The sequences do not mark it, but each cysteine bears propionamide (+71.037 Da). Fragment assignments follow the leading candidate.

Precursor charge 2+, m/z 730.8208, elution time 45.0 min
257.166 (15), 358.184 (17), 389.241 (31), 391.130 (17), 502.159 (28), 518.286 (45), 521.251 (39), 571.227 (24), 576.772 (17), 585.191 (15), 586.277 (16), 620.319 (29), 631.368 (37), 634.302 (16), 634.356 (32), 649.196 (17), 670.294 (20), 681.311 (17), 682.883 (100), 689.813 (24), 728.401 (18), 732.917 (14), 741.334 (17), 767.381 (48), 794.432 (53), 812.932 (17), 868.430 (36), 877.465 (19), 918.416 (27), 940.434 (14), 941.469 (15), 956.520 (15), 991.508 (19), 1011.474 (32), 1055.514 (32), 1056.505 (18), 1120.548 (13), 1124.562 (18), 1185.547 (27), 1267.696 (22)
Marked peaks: 389.241 y3, 518.286 y4, 631.368 y5, 794.432 y6, 941.469 y7, 1055.514 y8, 877.465 y7-CH4SO, 991.508 y8-CH4SO, 502.159 b4-H2O, 649.196 b5-H2O, 391.130 M(+15.99)EN internal
Assignment: EM(+15.99)ENM(+15.99)YIEELK, near certain, 99%
PTMs: oxidation on M2 and oxidation on M5; Chemical formula: C61H97N13O24S2; Monoisotopic mass: 1459.6211 Da; Mass error: +4.1 ppm; Intensity explained: 30%; Cleavages seen: 6 of 10; Protein: Calcium-dependent secretion activator 1 (CADPS, Q9ULU8); Order not shown by the fragments: E1-E3, E9-K11

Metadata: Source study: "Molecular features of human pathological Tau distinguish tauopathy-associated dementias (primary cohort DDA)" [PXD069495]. Species sampled: Homo sapiens. The sample: material: cerebral cortex; clinical group: Alzheimer disease; extract: sarkosyl-insoluble fraction. Protease: trypsin. Analysis was carried out on timsTOF Pro.